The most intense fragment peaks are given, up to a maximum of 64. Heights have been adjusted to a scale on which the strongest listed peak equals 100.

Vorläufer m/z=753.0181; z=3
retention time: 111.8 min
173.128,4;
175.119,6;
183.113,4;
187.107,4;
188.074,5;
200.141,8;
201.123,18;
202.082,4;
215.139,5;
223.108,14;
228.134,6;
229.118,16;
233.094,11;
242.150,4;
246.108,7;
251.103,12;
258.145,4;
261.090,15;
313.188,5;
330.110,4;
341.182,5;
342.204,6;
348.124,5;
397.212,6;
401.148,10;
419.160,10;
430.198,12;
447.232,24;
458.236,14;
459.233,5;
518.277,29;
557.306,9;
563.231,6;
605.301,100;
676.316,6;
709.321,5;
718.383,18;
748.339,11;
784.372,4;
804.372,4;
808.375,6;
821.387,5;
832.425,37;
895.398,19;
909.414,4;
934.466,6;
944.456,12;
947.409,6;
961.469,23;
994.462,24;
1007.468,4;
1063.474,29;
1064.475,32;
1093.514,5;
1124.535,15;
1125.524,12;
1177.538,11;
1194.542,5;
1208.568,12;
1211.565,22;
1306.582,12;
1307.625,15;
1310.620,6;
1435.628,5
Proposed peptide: MESAVSNLDVSYENLSAANSR
Reliability: 0.99
Also possible: none
Modifications: none | Molecular formula: C92H149N27O37S | Theoretical neutral mass: 2256.0328 Da | Mass error: -0.2 ppm | Intensity explained: 53% | Bond coverage: 12 of 20 | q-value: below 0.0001 | Stretches of unproven order: M1-E2, V5-D9, S16-A17, A18-S20
Fragment matches: internal LS-CO at 173.128, y1 at 175.119, internal LS-H2O at 183.113, internal VS at 187.107, internal NL-CO at 200.141, internal LS at 201.123, internal SN at 202.082, internal SY-CO at 223.108, internal NL at 228.134, internal LD at 229.118, a2 at 233.094, internal SY at 251.103, internal SAV at 258.145, b2 at 261.090, b3-H2O at 330.110, b3 at 348.124, b4-H2O at 401.148, b4 at 419.160, y4 at 447.232, y6 at 605.301, y7 at 718.383, y8 at 832.425, b9 at 947.409, y9 at 961.469, y10 at 1124.535, y11-NH3 at 1194.542, y11 at 1211.565

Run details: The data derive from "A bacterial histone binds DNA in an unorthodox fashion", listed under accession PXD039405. Conditions of this sample: organism: Bdellovibrio bacteriovorus; material: cells; extract: whole cell extract; method: Q Exactive, HCD, 120 min gradient. Proteins were digested with trypsin. Fragmentation technique: HCD.